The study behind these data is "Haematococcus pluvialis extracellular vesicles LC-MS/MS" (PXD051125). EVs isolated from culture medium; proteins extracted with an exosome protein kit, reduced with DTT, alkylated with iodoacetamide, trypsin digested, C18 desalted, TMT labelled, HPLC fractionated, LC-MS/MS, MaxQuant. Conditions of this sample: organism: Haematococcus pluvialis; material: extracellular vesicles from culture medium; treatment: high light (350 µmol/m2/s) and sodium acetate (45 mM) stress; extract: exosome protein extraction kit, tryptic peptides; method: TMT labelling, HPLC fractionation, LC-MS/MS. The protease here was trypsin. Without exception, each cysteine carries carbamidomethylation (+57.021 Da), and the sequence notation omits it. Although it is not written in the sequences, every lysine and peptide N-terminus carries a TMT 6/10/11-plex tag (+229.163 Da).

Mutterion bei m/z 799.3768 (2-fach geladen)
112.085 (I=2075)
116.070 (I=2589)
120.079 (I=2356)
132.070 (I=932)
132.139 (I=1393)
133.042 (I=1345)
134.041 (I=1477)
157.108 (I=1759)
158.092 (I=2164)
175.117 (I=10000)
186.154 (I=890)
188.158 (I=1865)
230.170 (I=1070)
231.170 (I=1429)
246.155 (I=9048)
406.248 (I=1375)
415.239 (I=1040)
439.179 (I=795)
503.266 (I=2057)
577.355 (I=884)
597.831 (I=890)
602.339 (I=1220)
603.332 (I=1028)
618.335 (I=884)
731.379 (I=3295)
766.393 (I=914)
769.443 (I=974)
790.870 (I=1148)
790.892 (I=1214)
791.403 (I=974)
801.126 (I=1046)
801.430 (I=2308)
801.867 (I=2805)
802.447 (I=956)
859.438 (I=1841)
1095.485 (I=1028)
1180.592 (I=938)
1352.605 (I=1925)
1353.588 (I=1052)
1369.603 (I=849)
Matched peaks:
175.12,y1 +R
246.16,y2 +A
1095.49,y9
503.27,b3 +ASD
602.34,b4 +V
731.38,b5 +E
859.44,b6 +Q
1352.61,b10
157.11,y1-H2O
158.09,y1-NH3
790.87,parent-NH3²⁺
120.08,Imm-F
133.04,Imm-C(cam)
230.17,intact tag
Possible sequences: {"ASDVEQFCADAR": "99%"}
PTMs: only the fixed ones
Calculated mass: 1596.7405 Da
Mass error: -0.9 ppm
Precursor neutral mass: 1596.739 Da
Cleavage: one end was not made by the enzyme
Order not shown by the fragments: A1-D3, F7-D10